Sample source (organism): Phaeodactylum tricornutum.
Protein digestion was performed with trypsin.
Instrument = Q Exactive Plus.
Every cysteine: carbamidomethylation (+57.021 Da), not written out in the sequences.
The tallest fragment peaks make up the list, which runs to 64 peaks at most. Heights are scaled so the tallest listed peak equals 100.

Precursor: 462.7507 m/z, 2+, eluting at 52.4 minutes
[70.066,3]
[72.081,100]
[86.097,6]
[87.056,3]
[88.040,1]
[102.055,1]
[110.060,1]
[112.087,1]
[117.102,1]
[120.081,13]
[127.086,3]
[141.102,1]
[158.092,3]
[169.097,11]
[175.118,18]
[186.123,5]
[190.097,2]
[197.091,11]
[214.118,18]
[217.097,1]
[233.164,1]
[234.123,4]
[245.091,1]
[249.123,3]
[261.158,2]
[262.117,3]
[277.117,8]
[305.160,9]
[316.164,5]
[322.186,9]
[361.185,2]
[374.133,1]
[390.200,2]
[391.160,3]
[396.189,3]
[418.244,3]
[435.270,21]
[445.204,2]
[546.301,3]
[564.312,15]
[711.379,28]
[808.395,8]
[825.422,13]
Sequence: VNFEIFR
How sure: near certain, 99%
Share of listed intensity explained: 89%
Bond coverage: 6 of 6
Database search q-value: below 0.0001
Protein: Iron starvation induced protein (ISIP2A, B7FYL2)
Position in protein: 346-352
Taxon: Phaeodactylum tricornutum
Observed mass: 923.487 Da
Fragment annotation:
72.08  immonium V
711.38  y(5)
435.27  y(3)
175.12  y(1)
214.12  b(2)
564.31  y(4)
825.42  y(6)
120.08  immonium F
197.09  b(2)-NH3
305.16  y(2)-NH3
322.19  y(2)
808.40  y(6)-NH3
277.12  internal FE
86.10  immonium L/I
186.12  a(2)
234.12  internal NF-CO
546.30  y(4)-H2O
262.12  internal NF
158.09  y(1)-NH3
249.12  internal FE-CO
391.16  internal NFE
418.24  y(3)-NH3
87.06  immonium N
390.20  internal FEI
261.16  internal IF
361.19  b(3)
233.16  internal IF-CO
102.06  immonium E
112.09  immonium R-NH3